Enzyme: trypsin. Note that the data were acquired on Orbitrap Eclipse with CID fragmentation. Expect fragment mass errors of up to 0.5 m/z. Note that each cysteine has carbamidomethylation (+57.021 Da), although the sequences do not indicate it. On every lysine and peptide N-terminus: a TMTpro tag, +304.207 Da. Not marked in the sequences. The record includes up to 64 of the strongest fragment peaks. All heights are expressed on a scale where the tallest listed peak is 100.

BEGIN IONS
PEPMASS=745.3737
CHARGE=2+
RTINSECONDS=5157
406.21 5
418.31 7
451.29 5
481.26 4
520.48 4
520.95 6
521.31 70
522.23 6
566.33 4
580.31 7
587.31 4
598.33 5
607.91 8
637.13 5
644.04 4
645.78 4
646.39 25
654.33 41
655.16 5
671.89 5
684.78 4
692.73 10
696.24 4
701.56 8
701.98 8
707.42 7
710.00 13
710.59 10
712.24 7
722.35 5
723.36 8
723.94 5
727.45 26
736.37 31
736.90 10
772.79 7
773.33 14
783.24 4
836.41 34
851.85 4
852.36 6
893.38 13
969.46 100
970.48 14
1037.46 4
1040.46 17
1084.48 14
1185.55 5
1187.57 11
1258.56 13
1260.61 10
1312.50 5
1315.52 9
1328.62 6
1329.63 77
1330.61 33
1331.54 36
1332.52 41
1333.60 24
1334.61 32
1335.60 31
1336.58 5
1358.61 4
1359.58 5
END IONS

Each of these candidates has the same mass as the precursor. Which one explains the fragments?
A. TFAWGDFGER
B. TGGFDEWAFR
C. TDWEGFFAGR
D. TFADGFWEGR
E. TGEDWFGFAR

C.

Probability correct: 99%
Peak labels: b1 (406.21); b2 (521.31); b2 13C (522.23); y5-NH3 (580.31); y6 (654.33); y6 13C (655.16); b3 (707.42); precursor-H2O²⁺ (736.37); b4 (836.41); b5 (893.38); y8 (969.46); y8 13C (970.48); b6 (1040.46); y9 (1084.48); b7 (1187.57); b8 (1258.56); b9 (1315.52)